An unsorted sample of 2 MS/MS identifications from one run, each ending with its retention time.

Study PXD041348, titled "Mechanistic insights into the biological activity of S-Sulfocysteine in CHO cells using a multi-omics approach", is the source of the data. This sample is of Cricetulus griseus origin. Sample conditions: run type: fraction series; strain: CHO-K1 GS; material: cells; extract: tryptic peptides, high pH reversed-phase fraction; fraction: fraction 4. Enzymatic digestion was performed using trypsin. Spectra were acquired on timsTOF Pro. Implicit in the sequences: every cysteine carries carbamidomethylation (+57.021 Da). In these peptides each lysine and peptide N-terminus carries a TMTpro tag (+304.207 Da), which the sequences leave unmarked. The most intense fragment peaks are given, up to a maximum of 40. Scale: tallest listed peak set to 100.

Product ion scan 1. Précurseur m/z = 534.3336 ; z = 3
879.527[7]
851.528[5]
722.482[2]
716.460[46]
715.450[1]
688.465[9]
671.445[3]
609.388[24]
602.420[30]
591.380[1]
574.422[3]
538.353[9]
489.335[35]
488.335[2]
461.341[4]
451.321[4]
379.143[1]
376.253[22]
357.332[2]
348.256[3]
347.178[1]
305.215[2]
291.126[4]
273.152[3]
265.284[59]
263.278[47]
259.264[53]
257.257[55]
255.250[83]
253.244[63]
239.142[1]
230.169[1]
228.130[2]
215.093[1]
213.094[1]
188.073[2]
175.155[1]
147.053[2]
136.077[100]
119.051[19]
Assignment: AILNYIASK, confident, 99%
Peak annotations: immonium Y (136.077), intact tag (305.215), a1 (348.256), b1 (376.253), y1 (451.321), a2 (461.341), b2 (489.335), y2 (538.353), a3 (574.422), y3-H2O (591.380), b3 (602.420), y3 (609.388), a4 (688.465), b4 (716.460), y4 (722.482), a5 (851.528), b5 (879.527)
Eluted at 131.9 min

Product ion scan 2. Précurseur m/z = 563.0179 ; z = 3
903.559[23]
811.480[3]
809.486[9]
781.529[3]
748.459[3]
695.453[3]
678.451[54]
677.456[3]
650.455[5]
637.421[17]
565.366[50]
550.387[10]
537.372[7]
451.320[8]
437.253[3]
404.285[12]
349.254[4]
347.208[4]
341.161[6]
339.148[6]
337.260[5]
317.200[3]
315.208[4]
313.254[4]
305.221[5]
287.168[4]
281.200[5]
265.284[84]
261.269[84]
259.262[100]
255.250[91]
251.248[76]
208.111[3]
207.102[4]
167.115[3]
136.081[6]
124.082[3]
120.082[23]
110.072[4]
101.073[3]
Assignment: FLLMLQSVK, confident, 99%
Peak annotations: immonium F (120.082), y1 (451.320), a2 (537.372), y2 (550.387), b2 (565.366), y3 (637.421), a3 (650.455), b3 (678.451), y4-NH3 (748.459), b4 (809.486)
Eluted at 166.2 min